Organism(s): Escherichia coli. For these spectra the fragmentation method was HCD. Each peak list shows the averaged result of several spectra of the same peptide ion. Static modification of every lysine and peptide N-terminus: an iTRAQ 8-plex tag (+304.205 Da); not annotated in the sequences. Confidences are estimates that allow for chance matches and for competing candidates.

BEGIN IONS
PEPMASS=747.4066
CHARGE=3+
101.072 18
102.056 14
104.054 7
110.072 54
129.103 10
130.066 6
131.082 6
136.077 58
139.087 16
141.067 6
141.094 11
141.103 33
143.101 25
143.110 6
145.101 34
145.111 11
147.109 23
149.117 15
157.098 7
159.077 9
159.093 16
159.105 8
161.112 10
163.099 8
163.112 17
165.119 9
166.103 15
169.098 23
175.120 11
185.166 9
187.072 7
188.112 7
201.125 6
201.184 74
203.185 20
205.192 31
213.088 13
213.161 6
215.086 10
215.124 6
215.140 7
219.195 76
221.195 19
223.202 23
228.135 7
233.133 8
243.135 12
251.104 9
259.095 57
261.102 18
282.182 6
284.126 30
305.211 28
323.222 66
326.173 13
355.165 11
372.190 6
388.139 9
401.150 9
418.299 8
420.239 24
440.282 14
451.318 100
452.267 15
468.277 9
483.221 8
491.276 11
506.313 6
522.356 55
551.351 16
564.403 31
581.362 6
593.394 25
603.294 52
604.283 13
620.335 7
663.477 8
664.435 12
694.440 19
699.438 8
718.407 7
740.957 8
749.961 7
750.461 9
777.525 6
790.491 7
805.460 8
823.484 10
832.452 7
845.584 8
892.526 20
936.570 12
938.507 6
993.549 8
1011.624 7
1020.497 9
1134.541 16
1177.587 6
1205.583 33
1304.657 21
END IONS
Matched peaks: {"E immonium": 102.056, "whole tag": 305.211, "y1": 451.318, "y2": 522.356, "y3": 593.394, "y4": 694.440, "y5": 823.484, "y6": 936.570, "b7": 1020.497, "b8": 1134.541, "a9": 1177.587, "b9": 1205.583, "b10": 1304.657}
Possible sequences: {"C[+39.9949]VGTDSINAVLETAAK": "99%"}
Calculated mass: 2239.1980 Da
Explained intensity: 20%
Bonds covered: 9 of 15
Protein: Fructose-bisphosphate aldolase class 2 (fbaA, P0AB71)
Residues: 37-52
Stretches of unproven order: C1-I7